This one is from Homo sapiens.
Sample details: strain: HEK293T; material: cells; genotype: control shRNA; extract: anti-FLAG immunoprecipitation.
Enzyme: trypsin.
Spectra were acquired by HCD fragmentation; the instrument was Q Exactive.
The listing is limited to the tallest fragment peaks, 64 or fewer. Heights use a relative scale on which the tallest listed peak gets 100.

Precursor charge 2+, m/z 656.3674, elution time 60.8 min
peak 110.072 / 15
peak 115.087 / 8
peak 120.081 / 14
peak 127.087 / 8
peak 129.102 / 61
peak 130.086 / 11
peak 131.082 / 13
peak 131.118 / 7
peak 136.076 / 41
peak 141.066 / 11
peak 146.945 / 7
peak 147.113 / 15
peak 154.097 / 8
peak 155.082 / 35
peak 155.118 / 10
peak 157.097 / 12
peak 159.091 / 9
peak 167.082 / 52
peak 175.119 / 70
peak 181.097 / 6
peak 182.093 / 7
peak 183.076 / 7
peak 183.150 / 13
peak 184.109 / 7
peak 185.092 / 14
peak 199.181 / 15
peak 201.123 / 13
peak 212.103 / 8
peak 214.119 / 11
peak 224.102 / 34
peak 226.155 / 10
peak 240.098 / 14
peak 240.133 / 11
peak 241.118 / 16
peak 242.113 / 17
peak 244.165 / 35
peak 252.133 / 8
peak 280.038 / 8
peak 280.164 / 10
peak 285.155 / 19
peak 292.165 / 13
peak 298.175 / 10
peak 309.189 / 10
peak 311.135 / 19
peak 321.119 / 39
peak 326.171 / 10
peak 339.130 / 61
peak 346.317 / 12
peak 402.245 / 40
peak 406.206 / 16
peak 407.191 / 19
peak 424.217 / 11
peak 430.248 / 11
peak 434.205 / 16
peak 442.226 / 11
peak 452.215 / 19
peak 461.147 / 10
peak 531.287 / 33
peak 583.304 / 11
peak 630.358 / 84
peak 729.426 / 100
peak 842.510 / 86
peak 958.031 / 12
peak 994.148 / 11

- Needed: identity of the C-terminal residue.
  Arginine [R].

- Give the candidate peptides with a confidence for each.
  1. DGPSLLVVEQVR (prob. 99%)

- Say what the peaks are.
  y1	175.119
y3	402.245
y4	531.287
y5	630.358
y6	729.426
y7	842.510
b6	583.304
b4-H2O	339.130
b5-H2O	452.215
a3	242.113
internal PSL-H2O	280.164
internal PSL	298.175

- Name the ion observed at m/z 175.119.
  m/z 175.119: y1, the last residue (R), charge 1+.

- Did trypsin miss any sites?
  No.

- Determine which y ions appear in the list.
  y1, y3, y4, y5, y6 and y7.

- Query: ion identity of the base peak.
  The ion y6 gives the peak at m/z 729.426; it corresponds to the last 6 residues (VVEQVR), charge 1+.